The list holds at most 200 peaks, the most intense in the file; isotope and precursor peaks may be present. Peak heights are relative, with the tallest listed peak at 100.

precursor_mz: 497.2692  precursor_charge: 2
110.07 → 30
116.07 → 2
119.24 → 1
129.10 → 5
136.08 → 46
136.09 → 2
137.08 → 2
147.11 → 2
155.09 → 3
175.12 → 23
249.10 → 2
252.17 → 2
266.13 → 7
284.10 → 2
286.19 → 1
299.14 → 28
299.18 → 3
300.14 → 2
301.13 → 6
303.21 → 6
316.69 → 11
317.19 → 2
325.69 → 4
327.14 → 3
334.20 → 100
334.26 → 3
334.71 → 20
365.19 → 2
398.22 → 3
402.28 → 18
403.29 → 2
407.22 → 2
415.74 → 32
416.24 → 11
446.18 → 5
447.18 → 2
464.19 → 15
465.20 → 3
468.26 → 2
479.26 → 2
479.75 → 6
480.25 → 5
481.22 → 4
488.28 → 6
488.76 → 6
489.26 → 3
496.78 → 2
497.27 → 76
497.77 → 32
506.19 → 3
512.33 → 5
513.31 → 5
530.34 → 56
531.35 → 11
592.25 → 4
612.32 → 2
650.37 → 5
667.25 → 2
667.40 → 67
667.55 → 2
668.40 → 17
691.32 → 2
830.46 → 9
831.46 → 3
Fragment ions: 110.07: imm. H, 136.08: imm. Y, 137.08: imm. Y 13C, 175.12: y1, 266.13: internal-HQ, 286.19: y2-NH3, 299.14: a2, 300.14: a2 13C, 301.13: internal-YH, 303.21: y2, 325.69: y5-NH3++, 327.14: b2, 334.20: y5++, 334.71: y5++ 13C, 365.19: internal-HQV, 402.28: y3, 403.29: y3 13C, 407.22: y6-NH3++, 415.74: y6++, 416.24: y6++ 13C, 446.18: b3-H2O, 447.18: b3-H2O 13C, 464.19: b3, 465.20: b3 13C, 488.76: prec-NH3++, 489.26: prec-NH3++ 13C, 497.27: prec++, 497.77: prec++ 13C, 512.33: y4-H2O, 513.31: y4-NH3, 530.34: y4, 531.35: y4 13C, 592.25: b4, 650.37: y5-NH3, 667.40: y5, 668.40: y5 13C, 691.32: b5, 830.46: y6, 831.46: y6 13C
Sequence: YYHQVKR, 99%
Monoisotopic mass: 992.5192 Da
Error: +4.7 ppm
Explained intensity: 90%
Bond coverage: 6 of 6
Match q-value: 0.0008
Specificity: one end was not made by the enzyme

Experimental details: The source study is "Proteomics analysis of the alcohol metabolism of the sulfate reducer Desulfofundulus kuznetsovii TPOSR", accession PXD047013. The sample is from Desulfofundulus sp. TPOSR. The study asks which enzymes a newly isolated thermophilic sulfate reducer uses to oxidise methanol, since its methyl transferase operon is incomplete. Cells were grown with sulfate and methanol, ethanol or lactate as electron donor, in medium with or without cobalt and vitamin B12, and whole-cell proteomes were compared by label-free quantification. Experimental condition: strain: TPOSR (DSM 110707); genome: GCF_011393055.1; material: cells; treatment: lactate (20 mM) as electron donor; time: mid-exponential phase. Proteins were digested with trypsin. Acquisition: HCD on Orbitrap Exploris 480.